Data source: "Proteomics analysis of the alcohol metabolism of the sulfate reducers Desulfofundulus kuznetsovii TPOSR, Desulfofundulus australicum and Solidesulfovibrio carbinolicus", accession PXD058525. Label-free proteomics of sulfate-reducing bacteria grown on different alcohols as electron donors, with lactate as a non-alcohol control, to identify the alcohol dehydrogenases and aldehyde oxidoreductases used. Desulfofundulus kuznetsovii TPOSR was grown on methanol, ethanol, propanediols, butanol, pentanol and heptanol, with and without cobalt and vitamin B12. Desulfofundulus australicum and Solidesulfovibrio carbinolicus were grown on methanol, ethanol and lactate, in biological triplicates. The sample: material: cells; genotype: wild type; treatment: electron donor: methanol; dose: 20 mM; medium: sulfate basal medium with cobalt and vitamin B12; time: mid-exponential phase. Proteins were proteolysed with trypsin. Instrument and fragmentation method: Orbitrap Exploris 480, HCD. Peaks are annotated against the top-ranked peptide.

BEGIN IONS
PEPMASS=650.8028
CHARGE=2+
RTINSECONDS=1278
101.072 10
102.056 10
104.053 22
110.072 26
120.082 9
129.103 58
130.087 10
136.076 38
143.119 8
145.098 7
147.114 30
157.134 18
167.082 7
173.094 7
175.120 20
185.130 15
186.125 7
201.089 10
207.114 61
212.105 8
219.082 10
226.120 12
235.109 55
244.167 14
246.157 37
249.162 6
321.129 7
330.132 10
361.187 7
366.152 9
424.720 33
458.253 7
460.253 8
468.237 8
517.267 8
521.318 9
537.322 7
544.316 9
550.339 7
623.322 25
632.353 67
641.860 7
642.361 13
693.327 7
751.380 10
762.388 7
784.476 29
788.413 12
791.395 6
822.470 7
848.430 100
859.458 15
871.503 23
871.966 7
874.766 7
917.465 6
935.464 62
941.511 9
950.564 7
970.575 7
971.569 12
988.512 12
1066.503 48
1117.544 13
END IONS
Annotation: 848.43 [y7] | 935.46 [y8] | 207.11 [a2] | 235.11 [b2] | 1066.50 [y9] | 136.08 [immonium Y] | 246.16 [y2] | 424.72 [y7^2+] | 623.32 [y5] | 104.05 [immonium M] | 175.12 [y1] | 226.12 [int PQ] | 219.08 [int MS] | 751.38 [y6] | 101.07 [immonium Q] | 366.15 [b3] | 460.25 [y4] | 468.24 [y8^2+] | 361.19 [y3] | 917.47 [y8-H2O]
Peptide: AYMSPQYVDAR [probable, 90%]
Calculated mass: 1299.5918 Da; Cleavages seen: 9 of 10; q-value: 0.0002; Measured neutral mass: 1299.591 Da; Stretches of unproven order: A1-Y2